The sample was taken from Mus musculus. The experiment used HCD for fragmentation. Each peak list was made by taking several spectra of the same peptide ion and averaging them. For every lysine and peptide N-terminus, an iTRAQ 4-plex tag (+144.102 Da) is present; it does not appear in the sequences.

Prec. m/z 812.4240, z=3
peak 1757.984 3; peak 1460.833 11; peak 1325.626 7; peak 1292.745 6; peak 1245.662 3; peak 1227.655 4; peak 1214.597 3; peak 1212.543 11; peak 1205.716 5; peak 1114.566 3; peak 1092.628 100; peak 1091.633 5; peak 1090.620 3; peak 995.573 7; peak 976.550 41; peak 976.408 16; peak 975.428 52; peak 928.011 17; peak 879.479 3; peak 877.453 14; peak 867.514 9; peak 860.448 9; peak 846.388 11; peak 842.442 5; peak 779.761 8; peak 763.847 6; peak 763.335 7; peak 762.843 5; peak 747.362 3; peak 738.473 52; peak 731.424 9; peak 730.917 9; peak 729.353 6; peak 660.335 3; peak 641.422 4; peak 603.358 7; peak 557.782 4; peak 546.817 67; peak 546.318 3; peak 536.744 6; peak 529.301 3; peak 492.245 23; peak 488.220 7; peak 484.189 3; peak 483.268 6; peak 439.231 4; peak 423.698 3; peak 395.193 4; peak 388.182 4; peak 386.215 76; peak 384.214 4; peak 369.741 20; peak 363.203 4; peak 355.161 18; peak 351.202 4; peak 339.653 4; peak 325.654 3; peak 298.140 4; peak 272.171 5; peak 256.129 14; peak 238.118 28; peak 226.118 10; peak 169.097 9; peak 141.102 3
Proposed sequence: SAT(+79.97)PPPAEPASLPQEPPKPR
Probability correct: 65%
Alternatives: S(+79.97)ATPPPAEPASLPQEPPKPR (prob. 35%)
Same sequence; the site is what is uncertain.
Peaks accounted for, assuming the first: 272.17 is y2; 641.42 is y4; 738.47 is y5; 369.74 is y5^2; 867.51 is y6; 995.57 is y7; 1092.63 is y8; 546.82 is y8^2; 1205.72 is y9; 603.36 is y9^2; 1292.75 is y10; 1460.83 is y12; 730.92 is y12^2; 879.48 is y15^2; 928.01 is y16^2; 976.55 is y17^2; 484.19 is b3; 846.39 is b7; 975.43 is b8; 386.22 is b3-H3PO4; 483.27 is b4-H3PO4; 877.45 is b8-H3PO4; 1212.54 is b11-H2O; 1245.66 is b12-H3PO4; 1325.63 is b12-H2O; 779.76 is parent-H3PO4^3; 141.10 is int. PA-CO; 169.10 is int. PA; 226.12 is int. PQ; 238.12 is int. PAS-H2O; 256.13 is int. PAS; 298.14 is int. PAE; 355.16 is int. PQE; 363.20 is int. PPPA; 395.19 is int. PPAE; 492.25 is int. PPPAE; 731.42 is y12^2+i